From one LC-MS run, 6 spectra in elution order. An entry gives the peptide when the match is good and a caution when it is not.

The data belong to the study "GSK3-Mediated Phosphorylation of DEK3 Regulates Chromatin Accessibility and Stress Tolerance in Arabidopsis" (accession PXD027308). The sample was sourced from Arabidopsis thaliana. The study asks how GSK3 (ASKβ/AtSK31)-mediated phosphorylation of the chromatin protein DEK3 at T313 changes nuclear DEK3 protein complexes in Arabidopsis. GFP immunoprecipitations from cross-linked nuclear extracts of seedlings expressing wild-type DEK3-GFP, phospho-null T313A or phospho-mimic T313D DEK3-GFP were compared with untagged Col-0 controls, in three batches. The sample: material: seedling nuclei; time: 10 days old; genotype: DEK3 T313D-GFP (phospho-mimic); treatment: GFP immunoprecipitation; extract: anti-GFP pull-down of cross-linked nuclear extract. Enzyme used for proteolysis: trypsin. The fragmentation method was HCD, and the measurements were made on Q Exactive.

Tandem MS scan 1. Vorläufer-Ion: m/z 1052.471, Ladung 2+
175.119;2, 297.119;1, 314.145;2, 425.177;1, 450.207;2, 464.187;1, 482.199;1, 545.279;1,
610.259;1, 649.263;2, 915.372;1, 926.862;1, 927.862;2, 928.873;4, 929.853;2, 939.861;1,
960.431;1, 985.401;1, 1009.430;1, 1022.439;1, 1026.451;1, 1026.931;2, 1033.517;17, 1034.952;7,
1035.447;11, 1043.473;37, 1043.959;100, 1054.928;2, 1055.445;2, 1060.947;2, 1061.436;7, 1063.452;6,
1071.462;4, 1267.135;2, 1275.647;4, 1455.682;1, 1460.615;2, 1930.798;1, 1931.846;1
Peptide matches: no peptide assigned
Measured neutral mass: 2102.927 Da

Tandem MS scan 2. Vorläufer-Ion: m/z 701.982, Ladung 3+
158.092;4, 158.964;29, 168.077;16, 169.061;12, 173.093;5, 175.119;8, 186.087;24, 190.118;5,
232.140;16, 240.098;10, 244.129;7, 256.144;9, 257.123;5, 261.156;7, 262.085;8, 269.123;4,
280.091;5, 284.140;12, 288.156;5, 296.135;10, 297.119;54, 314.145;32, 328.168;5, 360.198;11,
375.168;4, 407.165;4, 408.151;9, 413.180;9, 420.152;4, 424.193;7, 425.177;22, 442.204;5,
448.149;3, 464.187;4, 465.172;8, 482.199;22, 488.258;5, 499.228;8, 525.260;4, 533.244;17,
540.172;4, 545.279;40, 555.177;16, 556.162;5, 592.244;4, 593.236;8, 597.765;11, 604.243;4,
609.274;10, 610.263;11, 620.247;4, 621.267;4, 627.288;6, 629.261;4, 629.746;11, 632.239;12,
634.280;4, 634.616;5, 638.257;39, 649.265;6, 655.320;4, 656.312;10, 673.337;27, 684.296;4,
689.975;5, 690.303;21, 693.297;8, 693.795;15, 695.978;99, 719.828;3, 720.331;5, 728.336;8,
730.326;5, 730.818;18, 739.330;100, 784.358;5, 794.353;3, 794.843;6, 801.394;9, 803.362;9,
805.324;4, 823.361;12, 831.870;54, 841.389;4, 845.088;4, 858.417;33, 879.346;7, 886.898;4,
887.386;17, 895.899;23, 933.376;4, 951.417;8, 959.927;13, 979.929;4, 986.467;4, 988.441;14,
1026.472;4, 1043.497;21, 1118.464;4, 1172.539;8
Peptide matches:
1) QGQQGQPWEGQGQQGQQGR + a sodium ion in place of a proton (+21.982 Da) (site open), 0.90
Measured neutral mass: 2102.924 Da
Fragment matches: a2 at 158.092, b2-18 at 168.077, b2-17 at 169.061, y1 at 175.119, b2 at 186.087, y2 at 232.140, int. PW-28 at 256.144, int. QQ at 257.123, int. PW at 284.140, b3-18 at 296.135, b3-17 at 297.119, b3 at 314.145, y3 at 360.198, b4-18 at 424.193, b4-17 at 425.177, b4 at 442.204, b5-17 at 482.199, y4 at 488.258, b5 at 499.228, y5 at 545.279, y11^2 at 597.765, b6-18 at 609.274, b6-17 at 610.263, int. PWE[+21.9819]GQ at 620.247, b6 at 627.288, y6-17 at 656.312, y6 at 673.337, p-18^3 at 695.978, y13-18^2 at 730.326, y13-17^2 at 730.818, y13^2 at 739.330, y14-18^2 at 794.353, y14-17^2 at 794.843, y7 at 801.394, y14^2 at 803.362, y15-17^2 at 823.361, y15^2 at 831.870, y8-17 at 841.389, y8 at 858.417, y16-18^2 at 886.898, y16-17^2 at 887.386, y16^2 at 895.899, y17-17^2 at 951.417, y17^2 at 959.927, y18-17^2 at 979.929, y9 at 986.467, y18^2 at 988.441, y10-17 at 1026.472, y10 at 1043.497, b10 at 1118.464

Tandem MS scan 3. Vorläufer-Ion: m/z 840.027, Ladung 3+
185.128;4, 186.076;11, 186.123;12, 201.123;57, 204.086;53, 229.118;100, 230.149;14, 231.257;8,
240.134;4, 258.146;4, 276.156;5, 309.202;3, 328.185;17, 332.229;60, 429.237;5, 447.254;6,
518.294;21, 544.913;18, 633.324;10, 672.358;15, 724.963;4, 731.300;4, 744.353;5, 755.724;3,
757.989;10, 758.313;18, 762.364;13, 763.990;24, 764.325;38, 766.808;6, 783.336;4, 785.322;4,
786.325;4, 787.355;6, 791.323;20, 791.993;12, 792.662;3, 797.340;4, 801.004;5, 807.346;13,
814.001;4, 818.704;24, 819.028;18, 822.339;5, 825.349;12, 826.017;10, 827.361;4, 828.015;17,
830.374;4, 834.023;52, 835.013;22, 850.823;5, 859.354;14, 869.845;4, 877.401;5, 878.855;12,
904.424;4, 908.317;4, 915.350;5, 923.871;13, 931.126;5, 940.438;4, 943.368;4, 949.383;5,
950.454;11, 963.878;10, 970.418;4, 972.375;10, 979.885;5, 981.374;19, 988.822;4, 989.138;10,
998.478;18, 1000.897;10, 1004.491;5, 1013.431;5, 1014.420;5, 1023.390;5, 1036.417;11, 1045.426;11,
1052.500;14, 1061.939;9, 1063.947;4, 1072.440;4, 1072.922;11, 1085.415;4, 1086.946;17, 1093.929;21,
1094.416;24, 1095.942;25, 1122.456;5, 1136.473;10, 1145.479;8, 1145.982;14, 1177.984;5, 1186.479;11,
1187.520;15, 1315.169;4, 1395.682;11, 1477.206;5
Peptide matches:
1) VEVTKDEGQAEATNMDEDADGKK with a potassium ion in place of a proton (+37.956 Da) (unlocalised), 0.90
Measured neutral mass: 2517.059 Da
Fragment matches: int. GK at 186.123, a2 at 201.123, b2 at 229.118, int. TK at 230.149, b3 at 328.185, y3 at 332.229, b4 at 429.237, y4 at 447.254, y5 at 518.294, y6 at 633.324, b6 at 672.358, y7-18 at 744.353, y7 at 762.364, y21^3 at 763.990, y21^3 M+1 at 764.325, y14^2 at 766.808, p-18^3 at 834.023, y16-17^2 at 850.823, y16^2 at 859.354, b16-18^2 at 869.845, y8 at 877.401, b16^2 at 878.855, y17-17^2 at 915.350, y17^2 at 923.871, b17^2 at 943.368, y18-18^2 at 972.375, y18^2 at 981.374, b18^2 at 1000.897, b19^2 at 1036.417, y19^2 at 1045.426, b20-17^2 at 1085.415, y20-18^2 at 1086.946, b20^2 at 1093.929, y20^2 at 1095.942, y10 at 1122.456, y21-18^2 at 1136.473, y21^2 at 1145.479, y21^2 M+1 at 1145.982, b22-17^2 at 1177.984, b22^2 at 1186.479

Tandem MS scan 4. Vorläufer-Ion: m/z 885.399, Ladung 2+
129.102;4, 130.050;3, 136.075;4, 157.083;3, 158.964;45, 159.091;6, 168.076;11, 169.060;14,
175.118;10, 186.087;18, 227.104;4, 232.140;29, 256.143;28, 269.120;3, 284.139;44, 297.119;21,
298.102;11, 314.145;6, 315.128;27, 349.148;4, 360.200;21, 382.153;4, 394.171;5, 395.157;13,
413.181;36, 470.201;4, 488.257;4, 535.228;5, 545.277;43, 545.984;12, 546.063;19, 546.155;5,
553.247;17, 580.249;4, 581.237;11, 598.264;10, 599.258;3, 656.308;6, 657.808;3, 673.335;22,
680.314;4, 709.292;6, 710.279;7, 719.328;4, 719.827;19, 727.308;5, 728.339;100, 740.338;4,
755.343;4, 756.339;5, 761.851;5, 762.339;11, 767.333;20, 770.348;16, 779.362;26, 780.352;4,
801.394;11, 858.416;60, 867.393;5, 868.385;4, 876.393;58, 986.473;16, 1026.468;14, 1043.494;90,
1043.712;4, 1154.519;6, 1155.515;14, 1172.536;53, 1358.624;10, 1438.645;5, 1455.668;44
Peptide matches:
1) QGQ[+0.9840]PWEGQGQQGQQGR, 0.98
Molecular formula: C72H108N26O27 | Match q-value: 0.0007 | Measured neutral mass: 1768.783 Da | Order taken from the database: Q1-G2
Fragment matches: immonium W at 159.091, b2-18 at 168.076, b2-17 at 169.060, y1 at 175.118, b2 at 186.087, int. Q[+0.9840]P at 227.104, y2 at 232.140, int. PW-28 at 256.143, int. PW at 284.139, b3-18 at 297.119, b3-17 at 298.102, int. QGQ at 314.145, b3 at 315.128, y3 at 360.200, b4-18 at 394.171, b4-17 at 395.157, int. Q[+0.9840]PW at 413.181, int. GQ[+0.9840]PW at 470.201, y4 at 488.257, y5 at 545.277, b5-18 at 580.249, b5-17 at 581.237, b5 at 598.264, y6-17 at 656.308, y6 at 673.335, b6-18 at 709.292, b6-17 at 710.279, y13-18^2 at 719.328, y13-17^2 at 719.827, b6 at 727.308, y13^2 at 728.339, y7 at 801.394, y8 at 858.416, p-18^2 at 876.393, y9 at 986.473, y10-17 at 1026.468, y10 at 1043.494, y11-18 at 1154.519, y11-17 at 1155.515, y11 at 1172.536, y12 at 1358.624, y13-17 at 1438.645, y13 at 1455.668

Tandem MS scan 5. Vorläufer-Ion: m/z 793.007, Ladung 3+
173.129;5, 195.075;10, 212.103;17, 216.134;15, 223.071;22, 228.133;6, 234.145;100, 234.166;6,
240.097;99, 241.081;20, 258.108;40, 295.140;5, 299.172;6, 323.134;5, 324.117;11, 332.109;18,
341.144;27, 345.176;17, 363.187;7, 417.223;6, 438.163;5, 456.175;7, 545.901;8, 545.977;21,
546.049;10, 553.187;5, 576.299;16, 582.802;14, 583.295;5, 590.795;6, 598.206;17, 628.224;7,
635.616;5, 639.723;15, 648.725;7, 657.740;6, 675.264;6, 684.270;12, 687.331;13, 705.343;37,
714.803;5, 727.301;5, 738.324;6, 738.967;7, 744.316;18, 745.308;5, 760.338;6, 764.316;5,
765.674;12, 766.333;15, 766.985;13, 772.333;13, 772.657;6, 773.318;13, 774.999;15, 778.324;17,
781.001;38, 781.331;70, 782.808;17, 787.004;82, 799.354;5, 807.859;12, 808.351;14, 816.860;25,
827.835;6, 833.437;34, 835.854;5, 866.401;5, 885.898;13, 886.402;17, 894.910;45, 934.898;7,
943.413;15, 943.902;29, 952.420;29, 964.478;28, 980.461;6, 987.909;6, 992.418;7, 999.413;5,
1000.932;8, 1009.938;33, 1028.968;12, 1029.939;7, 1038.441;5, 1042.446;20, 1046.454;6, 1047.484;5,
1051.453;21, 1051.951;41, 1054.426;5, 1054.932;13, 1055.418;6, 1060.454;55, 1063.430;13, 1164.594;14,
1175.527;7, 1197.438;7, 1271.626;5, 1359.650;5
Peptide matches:
1) EQTDDGVSVEDTVMKENVESK with a potassium ion in place of a proton (+37.956 Da); the site is not settled, 0.90
Measured neutral mass: 2375.999 Da
Fragment matches: y2-18 at 216.134, y2 at 234.145, b2-18 at 240.097, b2-17 at 241.081, b2 at 258.108, int. TDD at 332.109, b3-18 at 341.144, y3-18 at 345.176, y3 at 363.187, y7^2 at 417.223, b4-18 at 456.175, y5 at 576.299, y10^2 at 582.802, b6-18 at 628.224, y6-18 at 687.331, y6 at 705.343, y12-18^2 at 714.803, b7 at 745.308, p-18^3 at 787.004, y14-18^2 at 807.859, y14-17^2 at 808.351, y14^2 at 816.860, b15-18^2 at 827.835, y7 at 833.437, y15^2 at 866.401, y16-18^2 at 885.898, y16-17^2 at 886.402, y16^2 at 894.910, y17-18^2 at 943.413, y17-17^2 at 943.902, y17^2 at 952.420, y8 at 964.478, b18-17^2 at 999.413, y18-18^2 at 1000.932, y18^2 at 1009.938, b10-18 at 1042.446, y19-18^2 at 1051.453, y19-17^2 at 1051.951, b10 at 1060.454, b19-18^2 at 1063.430, y10 at 1164.594

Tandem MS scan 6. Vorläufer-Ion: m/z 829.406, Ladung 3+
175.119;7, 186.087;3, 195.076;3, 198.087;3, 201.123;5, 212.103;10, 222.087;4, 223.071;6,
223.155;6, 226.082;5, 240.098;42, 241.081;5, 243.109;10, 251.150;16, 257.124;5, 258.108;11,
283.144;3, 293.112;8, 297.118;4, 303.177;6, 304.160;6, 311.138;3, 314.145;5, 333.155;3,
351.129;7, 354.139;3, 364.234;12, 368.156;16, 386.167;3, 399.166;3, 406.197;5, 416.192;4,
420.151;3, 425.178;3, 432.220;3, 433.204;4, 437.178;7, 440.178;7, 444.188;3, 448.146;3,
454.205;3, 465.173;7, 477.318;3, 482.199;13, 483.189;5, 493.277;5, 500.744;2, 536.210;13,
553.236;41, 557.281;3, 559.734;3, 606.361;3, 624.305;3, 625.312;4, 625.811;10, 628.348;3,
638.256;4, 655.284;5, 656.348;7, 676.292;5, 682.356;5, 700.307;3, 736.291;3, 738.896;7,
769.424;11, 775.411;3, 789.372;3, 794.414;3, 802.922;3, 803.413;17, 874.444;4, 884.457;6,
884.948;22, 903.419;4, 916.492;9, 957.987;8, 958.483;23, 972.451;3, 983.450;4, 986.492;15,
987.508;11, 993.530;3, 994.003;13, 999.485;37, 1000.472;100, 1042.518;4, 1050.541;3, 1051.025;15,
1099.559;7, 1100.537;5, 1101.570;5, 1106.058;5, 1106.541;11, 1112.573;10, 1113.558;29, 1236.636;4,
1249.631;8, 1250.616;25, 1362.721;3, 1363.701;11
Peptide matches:
1) EQQNAFYEILHLPNLN[+0.9840]EEQR, 0.55
2) EQQNAFYEILHLPNLNEEQ[+0.9840]R, 0.40
Positional isomers that this scan does not fully resolve.
Source protein: Immunoglobulin G-binding protein A (spa, P38507) | Measured neutral mass: 2485.196 Da
Fragment matches (first sequence): y1 at 175.119, int. NA at 186.087, int. PN at 212.103, int. LH-28 at 223.155, b2-18 at 240.098, b2-17 at 241.081, int. QN at 243.109, int. LH at 251.150, int. QQ at 257.124, b2 at 258.108, int. FY-28 at 283.144, int. YE at 293.112, y2 at 303.177, int. FY at 311.138, int. QNA at 314.145, int. NAF at 333.155, int. ILH at 364.234, b3-18 at 368.156, b3 at 386.167, int. YEI at 406.197, y3 at 432.220, int. ILHL at 477.318, b4-18 at 482.199, b4-17 at 483.189, int. EILH at 493.277, y8^2 at 500.744, b5-18 at 553.236, y9^2 at 557.281, y10^2 at 625.811, y5 at 676.292, y11^2 at 682.356, b6-18 at 700.307, y12^2 at 738.896, y6 at 789.372, y13-18^2 at 794.414, y13^2 at 803.413, y14^2 at 884.948, y7 at 903.419, y15^2 at 958.483, y8-17 at 983.450, y16^2 at 994.003, y8 at 1000.472, y17-17^2 at 1042.518, y17^2 at 1051.025, y18-18^2 at 1106.058, y18-17^2 at 1106.541, y9 at 1113.558, y10 at 1250.616, y11 at 1363.701